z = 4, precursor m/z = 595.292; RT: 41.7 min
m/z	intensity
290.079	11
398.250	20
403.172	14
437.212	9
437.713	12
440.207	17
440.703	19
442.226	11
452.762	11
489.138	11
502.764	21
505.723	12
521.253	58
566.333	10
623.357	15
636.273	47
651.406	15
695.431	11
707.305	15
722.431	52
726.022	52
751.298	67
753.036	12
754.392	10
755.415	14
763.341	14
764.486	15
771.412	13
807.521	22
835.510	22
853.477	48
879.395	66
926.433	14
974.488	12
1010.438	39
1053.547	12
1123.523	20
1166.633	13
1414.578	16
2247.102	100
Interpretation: MAGLRPAGVIC[Carbamidomethyl]EIMKDDGSMAR, probability 90%
Modifications: carbamidomethylation on C11
Calculated mass: 2377.1375 Da
Bond coverage: 10 of 21
Source protein: Multifunctional fusion protein (ribA, A0A0H3C6U2)
Position in protein: 151-172
Order not fixed by the main ion series: G3-G8, I10-E12, G18-R22
Ion assignments:
290.079	11	internal C[Carbamidomethyl]E
398.250	20	internal AGLR
403.172	14	?
437.212	9	?
437.713	12	?
440.207	17	y8++
440.703	19	?
442.226	11	?
452.762	11	?
489.138	11	?
502.764	21	?
505.723	12	y9++
521.253	58	y5
566.333	10	?
623.357	15	?
636.273	47	y6
651.406	15	?
695.431	11	?
707.305	15	?
722.431	52	?
726.022	52	y20+++
751.298	67	y7
753.036	12	?
754.392	10	b8
755.415	14	?
763.341	14	y13++
764.486	15	?
771.412	13	?
807.521	22	?
835.510	22	?
853.477	48	b9
879.395	66	y8
926.433	14	?
974.488	12	?
1010.438	39	y9
1053.547	12	?
1123.523	20	y10
1166.633	13	?
1414.578	16	?
2247.102	100	y21

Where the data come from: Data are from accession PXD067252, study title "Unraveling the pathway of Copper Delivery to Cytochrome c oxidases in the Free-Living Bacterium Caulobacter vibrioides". Sample organism: Caulobacter vibrioides NA1000. The proteins underwent trypsin digestion. Spectrometer: timsTOF Pro.